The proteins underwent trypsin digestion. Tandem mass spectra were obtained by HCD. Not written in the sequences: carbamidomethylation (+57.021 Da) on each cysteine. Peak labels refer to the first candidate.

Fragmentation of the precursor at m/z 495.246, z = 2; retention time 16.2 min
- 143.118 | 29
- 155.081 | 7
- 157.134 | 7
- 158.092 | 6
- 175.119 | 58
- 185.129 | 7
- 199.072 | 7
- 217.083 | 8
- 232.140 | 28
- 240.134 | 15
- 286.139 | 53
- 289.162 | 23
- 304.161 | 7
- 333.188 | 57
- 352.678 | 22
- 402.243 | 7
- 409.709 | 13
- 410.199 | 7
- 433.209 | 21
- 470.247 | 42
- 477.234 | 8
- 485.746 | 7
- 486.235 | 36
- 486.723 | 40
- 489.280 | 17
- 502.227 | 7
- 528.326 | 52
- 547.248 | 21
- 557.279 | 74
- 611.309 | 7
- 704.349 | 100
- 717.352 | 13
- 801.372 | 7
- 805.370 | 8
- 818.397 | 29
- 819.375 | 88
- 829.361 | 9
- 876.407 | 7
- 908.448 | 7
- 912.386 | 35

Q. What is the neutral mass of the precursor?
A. The neutral mass is 988.477 Da, from (m/z − 1.00728) × 2.

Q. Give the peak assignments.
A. 175.119: y1 +R | 232.140: y2 +G | 333.188: y3 +T | 470.247: y4 +H | 557.279: y5 +S | 704.349: y6 +F | 352.678: y6²⁺ | 819.375: y7 +D | 286.139: b2 +(ac)-KD | 433.209: b3 +F | 158.092: y1-NH3 | 801.372: y7-H2O | 502.227: b4-H2O | 143.118: a1 | 486.235: parent-H2O²⁺

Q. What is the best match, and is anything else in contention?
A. (ac)-KDFSHTGR 0.99